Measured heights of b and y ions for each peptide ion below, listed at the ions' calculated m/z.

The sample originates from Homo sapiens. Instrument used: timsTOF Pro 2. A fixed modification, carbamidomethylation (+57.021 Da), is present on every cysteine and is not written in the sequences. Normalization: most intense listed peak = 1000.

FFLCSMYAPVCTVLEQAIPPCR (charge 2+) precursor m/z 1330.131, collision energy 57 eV
529.255, 643 (y4+) | 713.376, 1000 (y6+) | 970.477, 435 (y8+) | 1020.432, 357 (b8+) | 1639.829, 321 (y14+)

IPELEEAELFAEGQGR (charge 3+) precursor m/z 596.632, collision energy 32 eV
340.187, 400 (b3+) | 417.220, 566 (y4+) | 546.263, 1000 (y5+) | 617.300, 440 (y6+) | 711.356, 423 (b6+) |
764.369, 497 (y7+) | 782.393, 577 (b7+) | 911.436, 588 (b8+) | 1006.495, 251 (y9+) | 1024.520, 349 (b9+)

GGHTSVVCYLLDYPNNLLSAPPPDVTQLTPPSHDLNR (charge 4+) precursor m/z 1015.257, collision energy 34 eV
539.257, 465 (b6+) | 733.343, 824 (b13++) | 895.912, 578 (b16++) | 935.469, 433 (y8+) | 942.484, 824 (y17++) |
952.454, 765 (b17++) | 961.420, 390 (b9+) | 978.003, 508 (y18++) | 1078.061, 1000 (y20++) | 1088.031, 444 (b20++)

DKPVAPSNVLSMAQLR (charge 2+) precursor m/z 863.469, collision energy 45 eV
440.250, 353 (b4+) | 511.287, 402 (b5+) | 608.340, 875 (b6+) | 618.339, 272 (y5+) | 705.371, 303 (y6+) |
818.455, 496 (y7+) | 917.524, 210 (y8+) | 1215.651, 1000 (y11+) | 1286.688, 286 (y12+) | 1482.810, 330 (y14+)

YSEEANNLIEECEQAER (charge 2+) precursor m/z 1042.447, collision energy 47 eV
304.162, 118 (y2+) | 375.199, 471 (y3+) | 380.145, 512 (b3+) | 503.257, 254 (y4+) | 509.188, 434 (b4+) |
580.225, 538 (b5+) | 632.300, 1000 (y5+) | 694.268, 451 (b6+) | 792.331, 650 (y6+) | 808.311, 572 (b7+) |
921.373, 613 (y7+) | 921.395, 804 (b8+) | 1034.479, 422 (b9+) | 1050.416, 934 (y8+) | 1163.500, 538 (y9+) |
1163.521, 303 (b10+) | 1276.584, 118 (y10+) | 1292.564, 220 (b11+) | 1390.627, 240 (y11+) | 1452.595, 194 (b12+) |
1504.670, 234 (y12+) | 1575.707, 205 (y13+)

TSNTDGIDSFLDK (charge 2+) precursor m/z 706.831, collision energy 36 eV
404.178, 773 (b4+) | 519.205, 528 (b5+) | 522.292, 648 (y4+) | 576.226, 375 (b6+) | 609.324, 301 (y5+) |
689.310, 460 (b7+) | 724.351, 1000 (y6+) | 837.435, 415 (y7+) | 894.457, 875 (y8+) | 1009.484, 392 (y9+) |
1110.531, 136 (y10+) | 1224.574, 847 (y11+)

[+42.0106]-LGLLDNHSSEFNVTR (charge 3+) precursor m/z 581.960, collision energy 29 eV
375.235, 751 (y3+) | 489.278, 610 (y4+) | 538.760, 893 (y9++) | 595.781, 622 (y10++) | 636.346, 650 (y5+) |
653.295, 452 (y11++) | 685.323, 587 (b12++) | 765.389, 638 (y6+) | 766.379, 294 (y13++) | 794.889, 599 (y14++) |
852.421, 859 (y7+) | 939.453, 1000 (y8+) | 1076.512, 158 (y9+)

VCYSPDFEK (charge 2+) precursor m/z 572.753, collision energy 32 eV
276.155, 160 (y2+) | 423.170, 237 (b3+) | 423.224, 118 (y3+) | 510.202, 30 (b4+) | 538.251, 446 (y4+) |
635.304, 1000 (y5+) | 722.336, 375 (y6+) | 885.399, 468 (y7+) | 1045.430, 229 (y8+)

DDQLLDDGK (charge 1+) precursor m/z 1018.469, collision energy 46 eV
319.161, 679 (y3+) | 359.120, 357 (b3+) | 434.188, 589 (y4+) | 472.204, 696 (b4+) | 547.272, 812 (y5+) |
660.356, 1000 (y6+) | 700.315, 205 (b6+) | 903.442, 205 (y8+)

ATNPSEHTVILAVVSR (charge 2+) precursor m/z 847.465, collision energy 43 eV
460.288, 873 (y4+) | 644.409, 559 (y6+) | 737.321, 579 (b7+) | 757.493, 608 (y7+) | 838.369, 814 (b8+) |
856.561, 216 (y8+) | 937.437, 882 (b9+) | 957.609, 1000 (y9+) | 1050.521, 726 (b10+) | 1094.668, 735 (y10+)

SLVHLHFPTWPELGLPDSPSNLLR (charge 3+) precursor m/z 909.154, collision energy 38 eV
499.767, 90 (y9++) | 516.785, 1000 (b9++) | 550.335, 103 (b5+) | 556.309, 422 (y10++) | 609.825, 749 (b10++) |
641.362, 350 (y12++) | 687.394, 502 (b6+) | 699.415, 664 (y6+) | 722.872, 538 (b12++) | 754.409, 350 (y14++) |
786.447, 435 (y7+) | 807.925, 336 (b14++) | 834.462, 265 (b7+) | 847.449, 529 (y15++) | 864.467, 986 (b15++) |
946.499, 727 (y17++) | 970.507, 354 (b17++) | 998.527, 964 (y9+) | 1014.023, 318 (b18++) | 1032.562, 233 (b9+) |
1111.611, 260 (y10+) | 1168.632, 426 (y11+) | 1218.642, 381 (b10+) | 1219.629, 587 (b22++) | 1281.716, 448 (y12+) |
1507.812, 242 (y14+)

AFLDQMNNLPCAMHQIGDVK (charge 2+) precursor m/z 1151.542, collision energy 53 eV
418.230, 941 (y4+) | 447.224, 664 (b4+) | 575.282, 782 (b5+) | 706.323, 580 (b6+) | 796.431, 563 (y7+) |
927.472, 521 (y8+) | 934.409, 1000 (b8+) | 1047.493, 462 (b9+) | 1158.539, 824 (y10+) | 1255.592, 546 (y11+) |
1482.719, 177 (y13+)